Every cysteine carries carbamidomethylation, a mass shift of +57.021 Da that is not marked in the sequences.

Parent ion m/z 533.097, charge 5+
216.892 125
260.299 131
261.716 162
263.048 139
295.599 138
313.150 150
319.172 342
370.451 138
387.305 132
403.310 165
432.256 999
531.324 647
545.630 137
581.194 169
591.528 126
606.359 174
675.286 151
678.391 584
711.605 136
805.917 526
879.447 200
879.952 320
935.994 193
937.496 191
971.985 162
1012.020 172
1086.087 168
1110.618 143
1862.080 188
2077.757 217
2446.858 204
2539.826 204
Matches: {"SKPNTILLPHHADADFLLFVLSGR": 0.90}
Formula: C123H193N33O33
Share of listed intensity explained: 52%
Measured neutral mass: 2660.449 Da
Termini: one end was not made by the enzyme
Residues the ladder does not order: S1-D15, S22-R24
Assignments:
m/z 313.150: int(PNT)
m/z 319.172: y3
m/z 432.256: y4
m/z 531.324: y5
m/z 678.391: y6
m/z 805.917: b15^2
m/z 879.447: b16^2
m/z 879.952: b16^2 iso1
m/z 935.994: b17^2

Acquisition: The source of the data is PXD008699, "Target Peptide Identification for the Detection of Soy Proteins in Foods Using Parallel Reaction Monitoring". The sample analysed here came from Glycine max. The peptides result from digestion with trypsin. Fragmentation by HCD; spectra measured on Q Exactive.